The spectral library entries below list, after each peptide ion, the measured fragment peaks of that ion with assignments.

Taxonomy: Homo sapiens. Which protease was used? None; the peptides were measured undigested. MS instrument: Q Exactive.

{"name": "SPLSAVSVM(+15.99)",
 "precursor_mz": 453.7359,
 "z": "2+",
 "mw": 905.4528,
 "mz_values": [120.078,129.102,131.082,132.102,136.062,136.076,141.102,149.027,155.082,157.097,159.058,165.055,166.053,166.086,169.098,169.134,171.113,173.093,174.055,182.082,183.150,185.093,187.109,197.129,199.108,201.123,207.113,211.145,213.124,226.119,229.156,233.129,235.076,235.108,237.090,243.134,251.151,253.086,254.117,254.152,256.131,261.125,263.106,265.122,280.168,290.152,298.177,302.084,304.141,312.050,319.111,320.002,322.150,327.166,330.060,341.148,351.204,353.018,367.199,378.220,385.209,393.218,394.005,399.174,410.026,412.014,420.221,428.036,435.276,438.234,456.246,466.268,471.282,481.956,482.173,493.253,498.958,502.301,507.262,532.290,537.301,545.291,555.314,558.813,560.913,606.330,612.324,624.336,630.307,636.353,638.990,642.346,645.370,658.373,661.335,705.050,743.393,753.785,774.406,792.425],
 "intensity_values": [0.35,0.16,0.04,0.08,0.40,0.43,0.03,0.11,0.03,0.08,0.06,0.06,1.00,0.13,0.04,0.04,0.05,0.04,0.05,0.06,0.11,0.07,0.05,0.07,0.04,0.08,0.07,0.11,0.06,0.07,0.03,0.03,0.03,0.06,0.06,0.06,0.04,0.14,0.03,0.03,0.03,0.03,0.16,0.08,0.08,0.05,0.12,0.07,0.05,0.13,0.34,0.07,0.04,0.08,0.11,0.05,0.07,0.05,0.06,0.04,0.07,0.05,0.37,0.04,0.30,0.38,0.04,0.38,0.05,0.19,0.11,0.06,0.06,0.04,0.07,0.14,0.06,0.07,0.04,0.07,0.08,0.10,0.09,0.04,0.05,0.10,0.05,0.23,0.07,0.12,0.05,0.09,0.07,0.06,0.11,0.08,0.06,0.05,0.06,0.14],
 "ann": ["","","","","","","","","","a2","","","y1","","","","","","","","","b2","","","","y2-CH4SO","","","","","","","","","","","","","","","","","","y2","b3-H2O","","b3","","","","","","","","","","","","b4-H2O","","b4","","","","","","","","","b5-H2O","b5","","","","","","","","","","b6-H2O","y6-CH4SO","b6","","","","","b7-H2O","","","","b7","","y7-CH4SO","","","","","",""]}
Assignment confidence: 99%

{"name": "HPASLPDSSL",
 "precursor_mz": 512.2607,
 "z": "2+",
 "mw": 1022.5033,
 "mz_values": [120.080,129.102,132.102,136.062,136.075,141.066,141.102,147.077,152.056,158.092,159.076,165.054,166.085,169.097,173.129,175.072,182.082,183.149,186.088,201.123,212.104,213.086,219.134,223.075,235.119,249.161,270.145,282.109,288.145,300.119,306.157,317.175,324.123,331.099,341.146,351.203,369.142,369.176,369.214,372.167,375.175,379.208,387.156,394.190,398.167,430.199,434.171,443.205,452.184,460.267,470.248,478.278,482.224,488.261,493.039,500.238,502.750,503.255,503.740,506.272,518.245,580.288,581.292,644.304,668.317,684.365,700.340,718.354,724.298,741.337,759.379,761.263,769.363,770.383,787.372,805.380,846.397,856.390,864.406,874.398,875.434,886.477,892.415,893.402,1000.515,1022.502],
 "intensity_values": [0.03,0.02,0.07,0.02,0.04,0.01,0.01,0.01,0.01,0.04,0.03,0.01,0.01,0.02,0.04,0.02,0.02,0.01,0.02,0.03,0.01,0.04,0.08,0.04,0.09,0.01,0.02,0.05,0.05,0.02,0.02,0.05,0.03,0.11,0.02,0.01,0.02,0.02,0.01,0.04,0.02,0.02,0.01,0.02,0.01,0.01,0.02,0.02,0.01,0.02,0.04,0.03,0.02,0.12,0.02,0.02,0.01,0.02,0.02,0.16,0.02,0.01,0.02,0.04,0.02,0.01,0.08,0.07,0.03,0.02,0.02,0.01,0.03,0.01,0.10,0.06,0.01,0.04,0.02,0.09,0.24,0.04,0.03,0.01,0.03,1.00],
 "ann": ["","","y1","","","","","","","","","","","","","","","","","y2-H2O","","","y2","","b2","","","int. PDS-H2O","b3-H2O","int. PDS","b3","","","","","","","","int. PASL","","b4-H2O","","","b8-H2O²⁺","","","","","","","","a5","","b5-H2O","","y5-H2O","","p-H2O²⁺","","b5","y5","","int. PASLPD","","","","b7-H2O","b7","","","","","","","b8-H2O","b8","","","","b9-H2O","","","b9","","",""]}
Assignment confidence: 99%

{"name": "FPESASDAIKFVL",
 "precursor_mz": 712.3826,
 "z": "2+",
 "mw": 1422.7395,
 "mz_values": [120.078,123.477,123.485,129.102,132.102,133.086,134.045,136.062,136.076,137.034,152.057,166.087,174.749,182.081,183.149,201.124,203.629,217.134,219.149,225.034,227.103,228.132,233.164,242.149,243.133,245.097,245.129,247.143,261.160,274.045,276.135,281.111,298.176,306.048,358.176,373.185,373.972,374.173,391.204,416.233,485.710,493.900,493.973,504.319,506.337,523.762,573.296,597.300,600.280,632.834,648.373,681.339,699.348,741.443,743.372,768.177,771.363,776.427,802.404,805.335,812.431,873.552,918.422,919.460,923.496,941.464,1046.510,1050.571,1051.564,1073.569,1145.597,1179.621],
 "intensity_values": [1.00,0.07,0.07,0.32,0.09,0.07,0.08,0.13,0.28,0.04,0.29,0.18,0.04,0.12,0.09,0.05,0.07,0.15,0.12,0.04,0.13,0.05,0.27,0.05,0.24,0.06,0.13,0.07,0.21,0.05,0.11,0.06,0.06,0.06,0.09,0.06,0.06,0.11,0.08,0.09,0.06,0.20,0.06,0.08,0.13,0.21,0.09,0.13,0.14,0.08,0.11,0.09,0.44,0.08,0.08,0.08,0.09,0.20,0.12,0.11,0.16,0.10,0.24,0.11,0.34,0.13,0.15,0.10,0.13,0.11,0.10,0.11],
 "ann": ["","","","","y1","","","","","","","","","","","","","a2","","","","","","","","","b2","","","","","","","","","","","b3","","","","","","","y4","b10²⁺","","b11²⁺","","","","","","","","","","","","b8","","","b9","","","","b10","y10","","","","y11"]}
Assignment confidence: 99%

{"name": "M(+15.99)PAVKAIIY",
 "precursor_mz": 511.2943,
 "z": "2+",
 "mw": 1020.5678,
 "mz_values": [120.078,129.102,136.076,147.044,157.097,157.134,165.055,166.087,181.097,182.081,185.092,185.128,199.180,217.101,226.118,233.129,239.103,245.095,252.134,261.124,295.165,316.130,325.187,326.136,332.213,341.214,371.239,388.754,389.183,395.671,399.672,414.173,415.202,420.183,426.308,428.692,434.240,460.257,474.157,483.330,486.156,488.253,493.209,504.167,505.277,509.225,516.168,525.274,532.201,534.179,543.299,550.336,568.417,580.380,596.321,596.418,607.384,614.335,618.361,627.276,631.270,632.272,635.426,646.401,652.273,653.276,663.417,665.472,674.283,693.470,699.417,714.299,727.418,741.324,742.312,743.305,748.507,752.329,759.328,760.330,776.500,777.492,780.326,794.499,797.351,798.339,810.338,812.506,828.340,840.363,840.502,856.383,857.384,858.374,874.538,875.342,944.376,957.576,961.395,973.403],
 "intensity_values": [0.08,0.05,0.59,0.05,0.03,0.02,0.19,0.03,0.07,0.45,0.03,0.02,0.02,0.03,0.09,0.09,0.05,0.09,0.03,0.07,0.12,0.06,0.05,0.02,0.03,0.04,0.04,0.03,0.06,0.03,0.03,0.03,0.08,0.02,0.03,0.07,0.04,0.04,0.03,0.04,0.03,0.05,0.03,0.08,0.13,0.02,0.05,0.02,0.12,0.07,0.04,0.06,0.02,0.09,0.04,0.03,0.05,0.20,0.05,0.02,0.10,0.20,0.12,0.02,0.03,0.05,0.22,0.08,0.02,0.06,0.21,0.03,0.44,0.05,0.09,0.17,0.42,0.06,0.11,0.36,0.06,0.04,0.06,0.12,0.02,0.03,0.19,0.21,0.05,0.17,0.04,0.07,1.00,0.17,0.03,0.02,0.07,0.18,0.13,0.10],
 "ann": ["","","Y immonium","","","","","","b2-CH4SO","y1","","","","a2","","","","b2","b3-CH4SO","","y2","b3","","","","","","","","","","","b4","","int. KAII","","","","","","","","","","","","","","","","b5","b6-CH4SO","","int. PAVKAI","b6-H2O","","y5","b6","","","","","","","","","b7-CH4SO","","","","","","b7","","","","","","","","b8-CH4SO","y7","","","","","","a8","","","b8","","","","y8","","","","",""]}
Assignment confidence: 99%

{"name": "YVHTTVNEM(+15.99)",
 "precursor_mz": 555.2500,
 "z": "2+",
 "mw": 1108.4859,
 "mz_values": [129.102,136.076,149.027,166.053,167.082,195.074,213.087,214.118,216.099,221.104,225.320,226.083,235.144,237.135,239.114,244.093,259.075,263.140,265.128,277.085,295.095,305.081,310.104,311.087,322.150,328.113,340.161,345.143,351.667,356.091,357.075,365.661,373.118,374.103,375.093,382.187,383.181,391.128,392.115,400.198,409.135,421.219,424.197,439.230,441.333,464.214,482.729,483.236,491.180,491.734,496.538,496.726,501.245,520.287,523.250,535.261,540.255,545.259,553.271,558.266,566.272,574.299,584.282,602.293,629.279,638.331,646.304,655.354,657.335,664.305,665.349,673.365,680.344,682.314,683.351,701.361,748.322,766.341,770.383,779.381,783.365,787.411,797.397,798.386,810.349,815.402,828.352,845.379,847.372,898.442,899.428,908.430,909.418,913.438,916.453,926.422,944.446,946.436,1010.453,1027.469],
 "intensity_values": [0.03,0.16,0.10,1.00,0.03,0.07,0.45,0.03,0.02,0.03,0.03,0.03,0.22,0.04,0.15,0.07,0.22,0.04,0.03,0.66,0.16,0.05,0.05,0.03,0.06,0.03,0.05,0.03,0.03,0.05,0.03,0.03,0.10,0.06,0.03,0.08,0.09,0.05,0.05,0.58,0.11,0.09,0.03,0.06,0.03,0.02,0.04,0.11,0.03,0.04,0.03,0.03,0.30,0.04,0.05,0.05,0.03,0.05,0.21,0.05,0.18,0.03,0.53,0.36,0.05,0.04,0.05,0.05,0.04,0.07,0.12,0.15,0.03,0.14,0.53,0.25,0.27,0.24,0.04,0.04,0.22,0.07,0.13,0.11,0.03,0.46,0.03,0.03,0.04,0.04,0.05,0.03,0.05,0.05,0.06,0.23,0.43,0.03,0.16,0.12],
 "ann": ["","Y immonium","","y1","","","","int. VN","int. NE-CO","int. HT-H2O","","int. NE-H2O","a2","int. VH","int. HT","int. NE","","b2","","y2-H2O","y2","","","","int. HTT-H2O","","int. HTT","y3-CH4SO","","","","","","","","b3-H2O","","y3-H2O","y3-NH3","b3","y3","","","int. VHTT","","b8-NH3²⁺","","b4-H2O","y4-NH3","","","","b4","","p-CH4SO²⁺","","","y5-CH4SO","","","","a5","b5-H2O","b5","","","y6-CH4SO","","","","","a6","","","b6-H2O","b6","","","","","y7-CH4SO","a7","b7-H2O","","","b7","","","","","","","","","a8","","b8","y8","",""]}
Assignment confidence: 99%